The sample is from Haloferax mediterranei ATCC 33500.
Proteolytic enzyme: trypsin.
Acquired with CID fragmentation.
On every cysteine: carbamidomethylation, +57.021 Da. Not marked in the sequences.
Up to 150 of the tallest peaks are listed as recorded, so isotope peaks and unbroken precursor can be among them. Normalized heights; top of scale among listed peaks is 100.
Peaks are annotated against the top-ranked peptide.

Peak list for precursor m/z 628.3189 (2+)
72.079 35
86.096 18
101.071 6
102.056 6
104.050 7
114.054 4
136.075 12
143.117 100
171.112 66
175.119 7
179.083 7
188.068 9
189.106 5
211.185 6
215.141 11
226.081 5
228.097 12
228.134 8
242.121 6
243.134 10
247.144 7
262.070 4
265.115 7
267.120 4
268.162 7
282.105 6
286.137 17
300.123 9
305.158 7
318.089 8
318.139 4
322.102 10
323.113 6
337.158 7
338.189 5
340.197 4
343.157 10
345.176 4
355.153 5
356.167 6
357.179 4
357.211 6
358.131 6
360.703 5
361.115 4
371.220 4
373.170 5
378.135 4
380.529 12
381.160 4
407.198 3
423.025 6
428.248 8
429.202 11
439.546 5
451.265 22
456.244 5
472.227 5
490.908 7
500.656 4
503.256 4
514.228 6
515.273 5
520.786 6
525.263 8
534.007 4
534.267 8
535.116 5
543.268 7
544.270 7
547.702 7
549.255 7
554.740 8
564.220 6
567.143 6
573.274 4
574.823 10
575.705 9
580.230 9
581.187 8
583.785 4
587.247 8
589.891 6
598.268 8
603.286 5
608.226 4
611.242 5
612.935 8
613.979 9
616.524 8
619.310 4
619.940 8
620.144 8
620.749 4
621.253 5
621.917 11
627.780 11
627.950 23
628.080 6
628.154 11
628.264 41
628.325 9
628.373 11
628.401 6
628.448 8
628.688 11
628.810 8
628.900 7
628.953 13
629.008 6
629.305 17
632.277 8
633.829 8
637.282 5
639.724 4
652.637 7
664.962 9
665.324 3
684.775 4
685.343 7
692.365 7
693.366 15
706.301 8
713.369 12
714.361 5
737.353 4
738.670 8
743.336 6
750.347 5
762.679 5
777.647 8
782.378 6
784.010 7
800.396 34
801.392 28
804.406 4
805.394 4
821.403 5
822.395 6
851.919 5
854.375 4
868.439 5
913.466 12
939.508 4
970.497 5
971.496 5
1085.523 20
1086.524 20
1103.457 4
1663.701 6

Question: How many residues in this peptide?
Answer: 11 residues in total.

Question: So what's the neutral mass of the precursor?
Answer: A neutral mass of 1254.623 Da follows from (m/z − 1.00728) × 2.

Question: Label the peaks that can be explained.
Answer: y1 at 175.119, y3 at 451.265, y5 at 713.369, y5^2+ at 357.179, y6 at 800.396, y7 at 913.466, y8 at 970.497, y9 at 1085.523, b2 at 171.112, b3 at 286.137, b4 at 343.157, b5 at 456.244, b6 at 543.268, y4-17 at 549.255, y6-18 at 782.378, y9-18^2+ at 534.267, y10-18^2+ at 583.785, b6-18 at 525.263, a2 at 143.117, a5 at 428.248, precursor-18^2+ at 619.310, internal DGLS at 373.170, immonium V at 72.079, immonium L/I at 86.096, immonium Y at 136.075, y6 isotope at 801.392, y8 isotope at 971.496, y9 isotope at 1086.524

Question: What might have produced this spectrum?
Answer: AVDGLSFDIYR
How sure: confident, 99%
Other possibilities: none

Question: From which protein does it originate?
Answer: Nickel import system ATP-binding protein NikD (oppD2, I3R0P3), residues 30 to 40.

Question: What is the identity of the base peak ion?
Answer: m/z: 143.117 | Ion: a2 | Description: the first 2 residues (AV), charge 1+, minus CO